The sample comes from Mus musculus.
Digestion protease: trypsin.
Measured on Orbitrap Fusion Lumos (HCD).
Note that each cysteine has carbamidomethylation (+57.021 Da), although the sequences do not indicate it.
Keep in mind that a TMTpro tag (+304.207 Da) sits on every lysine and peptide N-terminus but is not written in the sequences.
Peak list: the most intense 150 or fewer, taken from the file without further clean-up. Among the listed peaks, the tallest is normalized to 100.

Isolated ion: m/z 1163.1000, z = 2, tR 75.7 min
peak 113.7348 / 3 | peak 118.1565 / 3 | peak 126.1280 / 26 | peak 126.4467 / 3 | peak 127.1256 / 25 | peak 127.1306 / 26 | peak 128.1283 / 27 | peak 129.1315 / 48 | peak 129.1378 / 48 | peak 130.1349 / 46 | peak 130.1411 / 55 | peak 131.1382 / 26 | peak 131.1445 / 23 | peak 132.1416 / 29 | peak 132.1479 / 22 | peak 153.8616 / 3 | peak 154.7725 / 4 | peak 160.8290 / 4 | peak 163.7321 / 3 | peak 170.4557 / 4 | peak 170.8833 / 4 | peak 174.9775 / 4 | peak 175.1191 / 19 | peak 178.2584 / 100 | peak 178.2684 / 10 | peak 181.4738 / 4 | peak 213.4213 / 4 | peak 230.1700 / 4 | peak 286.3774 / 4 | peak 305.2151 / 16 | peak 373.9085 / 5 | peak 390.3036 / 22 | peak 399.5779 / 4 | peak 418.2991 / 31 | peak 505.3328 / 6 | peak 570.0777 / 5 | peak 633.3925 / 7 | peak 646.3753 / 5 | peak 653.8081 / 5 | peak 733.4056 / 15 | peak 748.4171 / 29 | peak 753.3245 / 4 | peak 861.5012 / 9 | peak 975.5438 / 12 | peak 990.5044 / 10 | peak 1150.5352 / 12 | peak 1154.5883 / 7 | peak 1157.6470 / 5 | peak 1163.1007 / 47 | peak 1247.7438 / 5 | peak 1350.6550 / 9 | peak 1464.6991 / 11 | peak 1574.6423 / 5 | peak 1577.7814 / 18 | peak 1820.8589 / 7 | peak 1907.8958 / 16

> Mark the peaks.
126.13 -> reporter, 127.13 -> reporter, 127.13 -> reporter, 128.13 -> reporter, 129.13 -> reporter, 129.14 -> reporter, 130.13 -> reporter, 130.14 -> reporter, 131.14 -> reporter, 131.14 -> reporter, 132.14 -> reporter, 132.15 -> reporter, 175.12 -> y1, 305.22 -> tag ion, 390.30 -> a1, 418.30 -> b1, 505.33 -> b2, 633.39 -> b4, 646.38 -> y6, 733.41 -> y7, 748.42 -> b5, 861.50 -> b6, 975.54 -> b7, 990.50 -> y9, 1150.54 -> y10, 1154.59 -> p-NH3 2+, 1157.65 -> b9-H2O, 1163.10 -> p 2+, 1350.66 -> y12, 1464.70 -> y13, 1577.78 -> y14, 1820.86 -> y17, 1907.90 -> y18

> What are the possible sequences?
ISGADINSICQESGMLAVR - confident